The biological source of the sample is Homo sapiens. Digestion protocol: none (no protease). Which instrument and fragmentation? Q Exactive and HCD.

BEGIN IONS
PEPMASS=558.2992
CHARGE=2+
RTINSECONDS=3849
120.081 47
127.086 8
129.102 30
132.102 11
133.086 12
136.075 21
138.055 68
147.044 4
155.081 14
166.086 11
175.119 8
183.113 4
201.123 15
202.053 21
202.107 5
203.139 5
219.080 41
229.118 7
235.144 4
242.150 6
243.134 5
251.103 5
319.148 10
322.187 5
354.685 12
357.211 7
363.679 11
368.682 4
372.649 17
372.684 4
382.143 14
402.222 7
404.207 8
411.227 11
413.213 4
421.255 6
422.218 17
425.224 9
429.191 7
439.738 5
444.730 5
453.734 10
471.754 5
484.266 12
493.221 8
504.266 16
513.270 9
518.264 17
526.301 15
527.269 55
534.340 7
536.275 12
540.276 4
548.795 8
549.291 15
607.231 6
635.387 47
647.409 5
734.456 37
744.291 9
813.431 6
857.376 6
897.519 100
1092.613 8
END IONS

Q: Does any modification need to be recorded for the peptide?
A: Yes, it is modified: oxidation on M2.

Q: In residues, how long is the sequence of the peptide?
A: The peptide has 9 residues.

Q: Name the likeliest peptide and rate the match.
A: AM(ox)YVTLVFR
Certainty: 0.99
Lower-ranked matches: none

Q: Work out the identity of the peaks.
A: 175.119: y1; 322.187: y2; 421.255: y3; 534.340: y4; 635.387: y5; 734.456: y6; 897.519: y7; 219.080: b2; 382.143: b3; 155.081: b2-CH4SO; 518.264: b5-CH4SO; 526.301: p-CH4SO++; 549.291: p-H2O++; 120.081: Imm-F; 136.075: Imm-Y

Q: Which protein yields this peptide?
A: Phospholipid phosphatase-related protein type 2 (PLPPR2, Q96GM1), residues 221 to 229.